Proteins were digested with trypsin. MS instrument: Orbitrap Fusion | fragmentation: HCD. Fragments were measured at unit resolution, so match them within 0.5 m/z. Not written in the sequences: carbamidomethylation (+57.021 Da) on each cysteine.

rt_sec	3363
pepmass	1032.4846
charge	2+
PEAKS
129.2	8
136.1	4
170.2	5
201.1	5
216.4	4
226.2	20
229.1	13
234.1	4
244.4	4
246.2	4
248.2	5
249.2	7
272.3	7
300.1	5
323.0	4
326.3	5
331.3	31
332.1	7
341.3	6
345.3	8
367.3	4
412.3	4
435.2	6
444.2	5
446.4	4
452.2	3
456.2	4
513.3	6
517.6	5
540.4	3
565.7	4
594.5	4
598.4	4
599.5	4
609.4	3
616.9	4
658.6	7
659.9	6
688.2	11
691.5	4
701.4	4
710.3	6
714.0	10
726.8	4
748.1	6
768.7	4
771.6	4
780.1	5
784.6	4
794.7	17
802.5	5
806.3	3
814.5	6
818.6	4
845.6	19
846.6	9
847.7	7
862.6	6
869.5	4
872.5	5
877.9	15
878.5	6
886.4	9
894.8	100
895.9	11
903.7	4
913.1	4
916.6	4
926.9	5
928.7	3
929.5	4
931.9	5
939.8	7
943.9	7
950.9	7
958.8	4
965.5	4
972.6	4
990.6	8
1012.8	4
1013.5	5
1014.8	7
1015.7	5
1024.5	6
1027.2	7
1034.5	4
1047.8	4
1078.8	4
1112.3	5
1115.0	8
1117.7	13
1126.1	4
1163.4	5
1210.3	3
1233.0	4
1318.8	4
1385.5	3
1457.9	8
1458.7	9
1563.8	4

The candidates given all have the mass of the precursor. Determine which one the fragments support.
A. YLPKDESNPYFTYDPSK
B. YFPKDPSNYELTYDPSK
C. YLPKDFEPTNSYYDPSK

YLPKDESNPYFTYDPSK, choice A.

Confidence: very strong
Assignments: 894.8: y15++; 331.3: y3; 845.6: y14++; 1117.7: y9; 129.2: y1-H2O; 249.2: a2; 710.3: y6; 446.4: y4; 234.1: y2; 929.5: b8-H2O; 609.4: y5